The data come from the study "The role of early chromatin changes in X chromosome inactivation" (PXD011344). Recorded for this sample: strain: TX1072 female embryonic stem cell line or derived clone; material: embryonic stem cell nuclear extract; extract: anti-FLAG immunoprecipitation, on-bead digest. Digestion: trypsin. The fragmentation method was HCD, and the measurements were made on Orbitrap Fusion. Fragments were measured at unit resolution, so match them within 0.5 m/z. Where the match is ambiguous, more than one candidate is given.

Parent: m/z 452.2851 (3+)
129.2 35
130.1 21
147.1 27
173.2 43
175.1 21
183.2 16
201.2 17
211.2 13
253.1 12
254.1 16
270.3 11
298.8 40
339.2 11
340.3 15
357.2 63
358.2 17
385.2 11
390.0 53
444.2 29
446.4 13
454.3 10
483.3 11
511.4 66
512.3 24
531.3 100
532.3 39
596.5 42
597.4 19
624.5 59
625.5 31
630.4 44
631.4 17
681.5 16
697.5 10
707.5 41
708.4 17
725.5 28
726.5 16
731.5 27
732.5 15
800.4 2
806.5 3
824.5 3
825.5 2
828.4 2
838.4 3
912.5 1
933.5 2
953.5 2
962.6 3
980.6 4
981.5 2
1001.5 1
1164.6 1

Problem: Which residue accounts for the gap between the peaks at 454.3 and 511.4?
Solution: The gap comes to 57.1. The residue that fits is glycine (G), residue mass 57.0.

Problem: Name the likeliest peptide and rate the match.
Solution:
1. LRLAGLTVSSPLK: almost certain, 99%

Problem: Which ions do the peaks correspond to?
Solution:
129.2: y1-H2O
147.1: y1
253.1: b2-NH3
270.3: b2
339.2: y3-H2O
340.3: y3-NH3
357.2: y3
358.2: y3 isotope
444.2: y4
446.4: precursor-H2O+++
454.3: b4
483.3: a5
511.4: b5
512.3: b5 isotope
531.3: y5
532.3: y5 isotope
624.5: b6
625.5: b6 isotope
630.4: y6
631.4: y6 isotope
707.5: b7-H2O
708.4: b7-H2O isotope
725.5: b7
726.5: b7 isotope
731.5: y7
732.5: y7 isotope
806.5: b8-H2O
824.5: b8
825.5: b8 isotope
980.6: b10-H2O
981.5: b10-H2O isotope

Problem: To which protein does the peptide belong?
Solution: Protein phosphatase Slingshot homolog 1 (Ssh1, Q76I79), residues 954 to 966.

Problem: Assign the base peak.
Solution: The signal at m/z 531.3 is annotated y5: the last 5 residues (SSPLK), charge 1+.

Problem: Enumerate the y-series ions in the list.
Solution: y1, y3, y4, y5, y6 and y7.